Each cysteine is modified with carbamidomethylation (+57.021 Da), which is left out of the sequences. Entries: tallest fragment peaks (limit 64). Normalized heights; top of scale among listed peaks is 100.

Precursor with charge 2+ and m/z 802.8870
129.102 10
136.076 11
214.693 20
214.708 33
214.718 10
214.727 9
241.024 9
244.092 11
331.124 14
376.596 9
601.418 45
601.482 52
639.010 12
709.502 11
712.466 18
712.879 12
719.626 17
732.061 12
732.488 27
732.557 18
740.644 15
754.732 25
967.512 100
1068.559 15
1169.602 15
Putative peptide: SSSSSTTPTSATSLYK, tentative, 60%; else something else, tentative, 40%
Ion assignments:
129.102 10 y1-H2O
136.076 11 imm Y
214.693 20 n/a
214.708 33 n/a
214.718 10 n/a
214.727 9 n/a
241.024 9 n/a
244.092 11 b3-H2O
331.124 14 b4-H2O
376.596 9 n/a
601.418 45 n/a
601.482 52 n/a
639.010 12 n/a
709.502 11 n/a
712.466 18 n/a
712.879 12 n/a
719.626 17 n/a
732.061 12 n/a
732.488 27 n/a
732.557 18 n/a
740.644 15 n/a
754.732 25 n/a
967.512 100 y9
1068.559 15 y10
1169.602 15 y11

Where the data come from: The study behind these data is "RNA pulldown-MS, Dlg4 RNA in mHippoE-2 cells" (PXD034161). The sample comes from Mus musculus. Experimental condition: strain: mHippoE-2; material: hippocampal cell line lysate; extract: RNA pulldown, streptavidin-agarose, biotin elution. For digestion, trypsin was used. Instrument used: Q Exactive HF.